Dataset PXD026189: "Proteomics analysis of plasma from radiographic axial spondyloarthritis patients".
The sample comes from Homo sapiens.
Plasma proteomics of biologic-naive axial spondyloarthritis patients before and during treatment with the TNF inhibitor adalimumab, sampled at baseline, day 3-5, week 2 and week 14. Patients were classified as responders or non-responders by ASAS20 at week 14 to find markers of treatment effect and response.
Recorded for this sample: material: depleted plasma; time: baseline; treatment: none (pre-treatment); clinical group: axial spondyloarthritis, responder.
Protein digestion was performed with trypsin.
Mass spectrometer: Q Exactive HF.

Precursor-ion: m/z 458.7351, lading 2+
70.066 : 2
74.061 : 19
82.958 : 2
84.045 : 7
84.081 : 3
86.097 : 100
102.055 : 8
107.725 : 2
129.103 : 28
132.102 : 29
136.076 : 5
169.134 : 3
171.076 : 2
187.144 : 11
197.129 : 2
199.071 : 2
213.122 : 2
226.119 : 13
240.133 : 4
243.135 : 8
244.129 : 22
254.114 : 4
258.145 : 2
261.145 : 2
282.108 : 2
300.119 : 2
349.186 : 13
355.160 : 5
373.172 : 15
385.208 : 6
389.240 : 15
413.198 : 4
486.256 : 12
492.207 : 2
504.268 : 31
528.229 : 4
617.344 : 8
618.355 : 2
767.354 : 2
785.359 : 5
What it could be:
  (pyro)-QSTLDKEL (high)
Calculated monoisotopic mass: 915.4549 Da
Share of listed intensity explained: 78%
Protein: C4b-binding protein alpha chain (C4BPA, P04003)
Position in protein: 590-597
Organism: Homo sapiens
Order taken from the database: Q1-S2
Fragment annotation:
* 132.102 = y1
* 261.145 = y2
* 389.240 = y3
* 504.268 = y4
* 617.344 = y5
* 199.071 = b2
* 300.119 = b3
* 413.198 = b4
* 528.229 = b5
* 785.359 = b7
* 243.135 = y2-H2O
* 486.256 = y4-H2O
* 282.108 = b3-H2O
* 767.354 = b7-H2O
* 84.045 = a1
* 171.076 = a2
* 385.208 = a4
* 240.133 = internal KE-H2O
* 244.129 = internal DK
* 258.145 = internal KE
* 355.160 = internal DKE-H2O
* 373.172 = internal DKE
* 74.061 = immonium T
* 84.081 = immonium K-NH3
* 86.097 = immonium L/I
* 102.055 = immonium E